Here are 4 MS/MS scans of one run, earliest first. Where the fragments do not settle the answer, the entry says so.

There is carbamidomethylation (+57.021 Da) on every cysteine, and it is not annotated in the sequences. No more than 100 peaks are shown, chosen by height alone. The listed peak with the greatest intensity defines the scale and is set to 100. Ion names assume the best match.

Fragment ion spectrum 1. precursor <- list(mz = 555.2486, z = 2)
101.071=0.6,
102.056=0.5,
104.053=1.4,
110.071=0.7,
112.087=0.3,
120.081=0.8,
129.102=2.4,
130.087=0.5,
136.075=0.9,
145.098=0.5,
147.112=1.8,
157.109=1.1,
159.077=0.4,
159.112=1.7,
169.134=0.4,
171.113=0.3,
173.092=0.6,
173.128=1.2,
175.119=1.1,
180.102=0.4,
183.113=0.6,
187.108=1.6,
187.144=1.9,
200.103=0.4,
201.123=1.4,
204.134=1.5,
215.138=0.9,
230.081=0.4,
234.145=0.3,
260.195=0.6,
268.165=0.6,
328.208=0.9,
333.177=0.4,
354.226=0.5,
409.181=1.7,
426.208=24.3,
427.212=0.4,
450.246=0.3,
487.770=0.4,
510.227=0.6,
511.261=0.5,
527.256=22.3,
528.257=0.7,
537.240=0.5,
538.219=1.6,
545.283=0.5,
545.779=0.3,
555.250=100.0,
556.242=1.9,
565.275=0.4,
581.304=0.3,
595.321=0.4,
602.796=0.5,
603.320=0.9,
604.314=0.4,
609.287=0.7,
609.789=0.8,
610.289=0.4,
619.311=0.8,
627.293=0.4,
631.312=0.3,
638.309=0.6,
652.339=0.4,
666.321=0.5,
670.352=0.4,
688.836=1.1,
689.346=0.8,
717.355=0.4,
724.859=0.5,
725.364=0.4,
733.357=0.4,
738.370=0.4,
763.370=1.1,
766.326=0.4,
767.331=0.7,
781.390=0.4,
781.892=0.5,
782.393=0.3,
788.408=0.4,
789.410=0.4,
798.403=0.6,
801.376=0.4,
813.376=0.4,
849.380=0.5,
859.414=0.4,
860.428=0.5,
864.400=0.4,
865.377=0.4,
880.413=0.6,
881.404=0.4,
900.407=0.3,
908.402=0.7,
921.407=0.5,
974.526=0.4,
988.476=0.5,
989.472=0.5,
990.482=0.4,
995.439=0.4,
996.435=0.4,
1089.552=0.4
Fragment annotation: {"147.11": "y1 +K", "260.20": "y2 +L", "603.32": "y5 +PMD", "717.36": "y6 +N", "864.40": "y7 +M(ox)", "921.41": "y8 +G", "129.10": "y1-H2O", "130.09": "y1-NH3", "555.25": "p++", "104.05": "imm M"}
Shortlist:
1. TSGM(ox)NPMDLK	45%
2. TSGMNPM(ox)DLK	25%

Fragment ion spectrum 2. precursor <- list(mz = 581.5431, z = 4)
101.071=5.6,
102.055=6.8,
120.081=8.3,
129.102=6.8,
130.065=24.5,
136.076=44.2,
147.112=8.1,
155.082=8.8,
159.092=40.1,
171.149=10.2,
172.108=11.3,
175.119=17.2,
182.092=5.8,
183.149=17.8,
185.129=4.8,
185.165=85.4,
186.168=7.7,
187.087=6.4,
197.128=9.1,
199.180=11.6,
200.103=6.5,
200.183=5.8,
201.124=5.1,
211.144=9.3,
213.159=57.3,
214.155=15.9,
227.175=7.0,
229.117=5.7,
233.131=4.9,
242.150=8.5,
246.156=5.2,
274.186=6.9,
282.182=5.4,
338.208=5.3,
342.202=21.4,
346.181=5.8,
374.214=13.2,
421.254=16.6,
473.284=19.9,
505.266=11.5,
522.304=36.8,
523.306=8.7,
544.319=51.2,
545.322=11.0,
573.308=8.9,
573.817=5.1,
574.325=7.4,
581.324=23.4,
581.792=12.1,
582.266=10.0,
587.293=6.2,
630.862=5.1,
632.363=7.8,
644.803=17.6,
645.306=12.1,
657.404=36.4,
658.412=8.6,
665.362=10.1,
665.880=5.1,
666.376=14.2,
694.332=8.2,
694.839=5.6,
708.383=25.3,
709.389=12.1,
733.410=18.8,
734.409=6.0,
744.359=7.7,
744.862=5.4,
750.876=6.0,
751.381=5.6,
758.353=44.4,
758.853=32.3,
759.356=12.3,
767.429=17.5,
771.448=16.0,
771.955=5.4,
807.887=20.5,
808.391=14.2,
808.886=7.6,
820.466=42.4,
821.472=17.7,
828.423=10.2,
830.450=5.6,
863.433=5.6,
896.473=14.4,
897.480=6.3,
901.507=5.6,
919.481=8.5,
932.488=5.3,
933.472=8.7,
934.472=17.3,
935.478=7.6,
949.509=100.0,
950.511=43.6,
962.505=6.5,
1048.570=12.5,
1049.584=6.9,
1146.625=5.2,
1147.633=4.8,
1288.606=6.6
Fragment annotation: {"175.12": "y1 +R", "274.19": "y2 +V", "421.25": "y3 +F", "522.30": "y4 +T", "708.38": "y5 +W", "758.35": "b14++", "807.89": "b15++ +V", "346.18": "y5-NH3++", "171.15": "a2", "102.06": "imm E", "120.08": "imm F", "159.09": "imm W", "523.31": "y4 iso1", "709.39": "y5 iso1", "758.85": "b14++ iso1", "759.36": "b14++ iso2", "808.39": "b15++ iso1", "808.89": "b15++ iso2"}
Shortlist:
1. VVSGDDRRPSESTEVWTFVR at M+1	90%
Mods: none
Theoretical neutral mass: 2321.1400 Da
Matched intensity: 22%
Bond coverage: 6 of 19

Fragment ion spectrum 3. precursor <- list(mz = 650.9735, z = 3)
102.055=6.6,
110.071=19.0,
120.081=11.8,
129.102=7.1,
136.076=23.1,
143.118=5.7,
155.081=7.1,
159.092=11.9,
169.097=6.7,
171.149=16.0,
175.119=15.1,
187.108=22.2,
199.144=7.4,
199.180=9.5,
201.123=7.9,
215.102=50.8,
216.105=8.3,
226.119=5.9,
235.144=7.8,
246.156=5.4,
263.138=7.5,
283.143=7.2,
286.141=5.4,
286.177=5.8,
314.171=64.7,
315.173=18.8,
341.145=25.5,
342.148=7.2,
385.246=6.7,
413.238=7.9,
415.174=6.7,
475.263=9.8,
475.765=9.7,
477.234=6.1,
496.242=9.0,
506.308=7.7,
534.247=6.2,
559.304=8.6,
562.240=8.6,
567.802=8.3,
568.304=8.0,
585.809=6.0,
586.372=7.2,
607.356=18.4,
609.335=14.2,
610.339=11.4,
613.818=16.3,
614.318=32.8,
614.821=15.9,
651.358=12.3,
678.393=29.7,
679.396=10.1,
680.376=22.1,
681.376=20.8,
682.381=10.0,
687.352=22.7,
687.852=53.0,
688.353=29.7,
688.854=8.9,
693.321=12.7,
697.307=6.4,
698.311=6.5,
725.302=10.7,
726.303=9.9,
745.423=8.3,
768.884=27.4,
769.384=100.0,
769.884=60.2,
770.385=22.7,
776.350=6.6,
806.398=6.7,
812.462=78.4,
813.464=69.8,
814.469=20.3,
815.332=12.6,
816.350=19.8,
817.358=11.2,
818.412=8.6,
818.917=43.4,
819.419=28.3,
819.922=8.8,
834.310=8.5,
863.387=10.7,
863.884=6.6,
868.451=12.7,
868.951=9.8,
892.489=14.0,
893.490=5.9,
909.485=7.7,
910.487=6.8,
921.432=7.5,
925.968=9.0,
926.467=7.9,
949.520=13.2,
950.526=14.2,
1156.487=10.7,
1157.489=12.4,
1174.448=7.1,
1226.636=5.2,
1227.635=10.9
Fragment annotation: {"175.12": "y1 +R", "246.16": "y2 +A", "506.31": "y4 +FL", "607.36": "y5 +T", "678.39": "y6 +A", "892.49": "y8 +DV", "559.30": "y11++ +PGA", "834.31": "b9", "1174.45": "b13", "102.06": "imm E", "120.08": "imm F", "679.40": "y6 iso1", "893.49": "y8 iso1"}
Shortlist:
1. ASSSAN(deam)GEEPGADVATFLAR	90%
Mods: deamidation on N6
Theoretical neutral mass: 1949.8967 Da
Matched intensity: 9%
Bond coverage: 8 of 19

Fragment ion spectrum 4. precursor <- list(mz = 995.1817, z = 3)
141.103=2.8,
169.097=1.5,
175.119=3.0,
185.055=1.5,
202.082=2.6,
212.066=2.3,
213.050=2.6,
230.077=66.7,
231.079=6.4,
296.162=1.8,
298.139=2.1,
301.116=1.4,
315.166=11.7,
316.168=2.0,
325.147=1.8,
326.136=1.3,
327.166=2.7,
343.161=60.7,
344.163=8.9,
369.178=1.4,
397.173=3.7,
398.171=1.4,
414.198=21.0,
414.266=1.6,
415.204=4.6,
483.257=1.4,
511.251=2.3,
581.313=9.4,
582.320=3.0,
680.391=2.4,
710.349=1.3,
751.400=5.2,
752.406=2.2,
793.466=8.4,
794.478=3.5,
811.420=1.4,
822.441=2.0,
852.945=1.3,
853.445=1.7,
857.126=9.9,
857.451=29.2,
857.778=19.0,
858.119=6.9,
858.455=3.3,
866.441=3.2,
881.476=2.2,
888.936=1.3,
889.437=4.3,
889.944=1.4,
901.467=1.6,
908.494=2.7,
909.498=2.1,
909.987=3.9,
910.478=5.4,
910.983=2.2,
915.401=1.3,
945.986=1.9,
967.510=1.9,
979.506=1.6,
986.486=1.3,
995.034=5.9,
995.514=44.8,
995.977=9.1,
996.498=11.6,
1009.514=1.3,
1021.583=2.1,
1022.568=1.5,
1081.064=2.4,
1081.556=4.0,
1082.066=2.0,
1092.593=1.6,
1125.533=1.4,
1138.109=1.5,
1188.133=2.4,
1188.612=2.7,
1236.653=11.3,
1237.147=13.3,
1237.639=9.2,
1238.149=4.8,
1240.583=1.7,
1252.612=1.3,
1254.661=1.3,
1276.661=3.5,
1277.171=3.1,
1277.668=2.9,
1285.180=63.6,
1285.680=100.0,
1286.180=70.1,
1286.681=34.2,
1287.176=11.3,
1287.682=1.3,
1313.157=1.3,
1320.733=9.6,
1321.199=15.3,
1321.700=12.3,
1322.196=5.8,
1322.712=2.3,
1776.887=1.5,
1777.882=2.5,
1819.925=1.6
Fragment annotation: {"175.12": "y1 +R", "581.31": "y5", "680.39": "y6 +V", "793.47": "y7 +L", "908.49": "y8 +D", "1021.58": "y9 +I", "852.95": "y15++", "909.99": "y16++ +N", "1081.06": "y19++ +NLD", "1188.13": "y21++ +TL", "1236.65": "y22++ +P", "1285.18": "y23++ +P", "230.08": "b2 +DN", "343.16": "b3 +I", "414.20": "b4 +A", "511.25": "b5 +P", "822.44": "b8 +PTL", "901.47": "y16-NH3++", "1276.66": "y23-NH3++", "212.07": "b2-H2O", "213.05": "b2-NH3", "325.15": "b3-H2O", "326.14": "b3-NH3", "397.17": "b4-NH3", "202.08": "a2", "315.17": "a3", "483.26": "a5", "141.10": "internal AP-CO", "169.10": "internal AP", "296.16": "internal PPT", "231.08": "b2 iso1", "316.17": "a3 iso1", "344.16": "b3 iso1", "415.20": "b4 iso1", "582.32": "y5 iso1", "853.45": "y15++ iso1", "909.50": "y8 iso1", "1081.56": "y19++ iso1", "1082.07": "y19++ iso2", "1237.15": "y22++ iso1", "1237.64": "y22++ iso2", "1238.15": "y22++ iso3", "1277.17": "y23-NH3++ iso1", "1277.67": "y23-NH3++ iso2", "1285.68": "y23++ iso1", "1286.18": "y23++ iso2", "1286.68": "y23++ iso3"}
Shortlist:
1. DNIAPPTLNLDNPERETAIDLVPHTAR at M+1	95%
Mods: none
Theoretical neutral mass: 2981.5207 Da
Matched intensity: 68%
Bond coverage: 14 of 26

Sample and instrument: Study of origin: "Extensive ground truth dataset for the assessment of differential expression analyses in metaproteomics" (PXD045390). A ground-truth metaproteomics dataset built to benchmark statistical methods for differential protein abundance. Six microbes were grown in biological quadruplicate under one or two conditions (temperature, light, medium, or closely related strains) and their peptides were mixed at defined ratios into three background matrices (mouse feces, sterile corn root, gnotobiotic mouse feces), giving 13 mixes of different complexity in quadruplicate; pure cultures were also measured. For digestion, trypsin was used. The peptide ions were fragmented by HCD; the mass spectrometer was Orbitrap Exploris 480.